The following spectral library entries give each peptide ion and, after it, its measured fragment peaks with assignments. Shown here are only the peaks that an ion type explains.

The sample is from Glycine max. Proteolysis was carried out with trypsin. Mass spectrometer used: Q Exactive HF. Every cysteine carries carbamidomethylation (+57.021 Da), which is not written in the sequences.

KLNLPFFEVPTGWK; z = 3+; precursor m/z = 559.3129
(989.545 14) b8;
(963.489 5) y8;
(961.553 3) a8;
(860.505 9) b7;
(816.423 11) y7;
(798.418 4) y7-18;
(713.434 33) b6;
(696.411 3) b6-17;
(687.380 15) y6;
(685.440 7) a6;
(588.313 87) y5;
(570.305 7) y5-18;
(566.366 9) b5;
(521.239 10) PFFE internal;
(491.260 20) y4;
(473.255 3) y4-18;
(469.314 22) b4;
(452.286 7) b4-17;
(442.208 11) PTGW internal;
(441.319 7) a4;
(392.195 5) PFF internal;
(390.213 20) y3;
(356.229 3) b3;
(341.219 3) LNL internal;
(339.203 4) b3-17;
(333.192 12) y2;
(294.660 11) y5^2+;
(277.118 16) FE internal;
(275.171 3) b5-17^2+;
(256.129 11) PTG internal;
(249.124 7) FE-28 internal;
(245.128 15) PF internal;
(238.118 7) PTG-18 internal;
(228.134 5) LN internal;
(217.134 11) PF-28 internal;
(199.108 6) PT internal;
(171.113 10) PT-28 internal;
(159.091 11) W immonium;
(147.113 13) y1;
(130.086 6) y1-17;
(129.102 15) y1-18;
(120.081 100) F immonium
Estimated probability: 99%

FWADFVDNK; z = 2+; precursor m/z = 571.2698
(994.464 3) y8;
(808.384 21) y7;
(737.345 7) y6;
(622.320 9) y5;
(520.217 2) b4;
(492.222 2) a4;
(477.197 2) DFVD internal;
(475.251 7) y4;
(433.210 3) ADFV internal;
(376.183 20) y3;
(373.150 3) WAD internal;
(362.171 5) DFV internal;
(359.156 5) y3-17;
(306.160 39) a2;
(263.102 5) DF internal;
(261.157 28) y2;
(258.124 2) WA internal;
(247.144 2) FV internal;
(244.129 6) y2-17;
(243.145 2) y2-18;
(235.107 4) DF-28 internal;
(230.129 2) WA-28 internal;
(219.149 4) FV-28 internal;
(187.072 2) AD internal;
(159.092 25) W immonium;
(147.113 10) y1;
(130.086 4) y1-17;
(129.102 19) y1-18;
(120.081 100) F immonium;
(84.081 9) K-17 immonium
Estimated probability: 99%

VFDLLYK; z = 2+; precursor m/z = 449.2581
(798.438 4) y6;
(651.369 7) y5;
(536.345 4) y4;
(489.272 1) FDLL internal;
(423.260 6) y3;
(376.187 10) FDL internal;
(362.172 2) b3;
(342.202 8) DLL internal;
(310.176 20) y2;
(292.166 2) y2-18;
(263.104 5) FD internal;
(247.144 3) b2;
(229.118 9) DL internal;
(227.176 2) LL internal;
(219.149 21) a2;
(201.124 5) DL-28 internal;
(147.113 15) y1;
(136.076 10) Y immonium;
(130.086 8) y1-17;
(129.102 15) y1-18;
(120.081 50) F immonium;
(88.040 2) D immonium;
(86.097 74) L/I immonium;
(84.081 17) K-17 immonium;
(72.082 100) V immonium
Estimated probability: 99%

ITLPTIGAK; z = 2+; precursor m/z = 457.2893
(800.484 5) y8;
(699.439 10) y7;
(586.355 31) y6;
(568.348 3) y6-18;
(489.302 4) y5;
(440.249 2) PTIGA internal;
(388.255 8) y4;
(369.213 2) PTIG internal;
(312.191 4) TLP internal;
(310.213 3) b3-18;
(293.681 6) y6^2+;
(275.171 11) y3;
(218.150 2) y2;
(215.139 14) b2;
(199.108 5) PT internal;
(197.128 20) b2-18;
(187.144 23) a2;
(181.097 3) PT-18 internal;
(171.113 2) IG internal;
(147.113 4) y1;
(129.102 4) y1-18;
(86.097 100) L/I immonium;
(84.081 2) K-17 immonium;
(74.061 2) T immonium;
(70.066 8) P immonium
Estimated probability: 99%

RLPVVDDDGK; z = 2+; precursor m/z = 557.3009
(967.473 6) b9;
(910.470 42) b8;
(893.435 6) b8-17;
(795.446 27) b7;
(680.404 22) b6;
(565.383 6) b5;
(549.210 5) y5;
(537.387 6) a5;
(466.313 17) b4;
(438.320 6) a4;
(434.187 13) y4;
(319.161 26) y3;
(270.193 7) b2;
(253.166 7) b2-17;
(242.197 6) a2;
(204.134 91) y2;
(197.128 8) PV internal;
(187.107 25) y2-17;
(186.124 19) y2-18;
(147.113 42) y1;
(130.086 38) y1-17;
(129.102 100) y1-18;
(112.088 5) R-17 immonium;
(101.108 7) K immonium;
(88.040 4) D immonium;
(86.097 69) L/I immonium;
(84.081 96) K-17 immonium
Estimated probability: 99%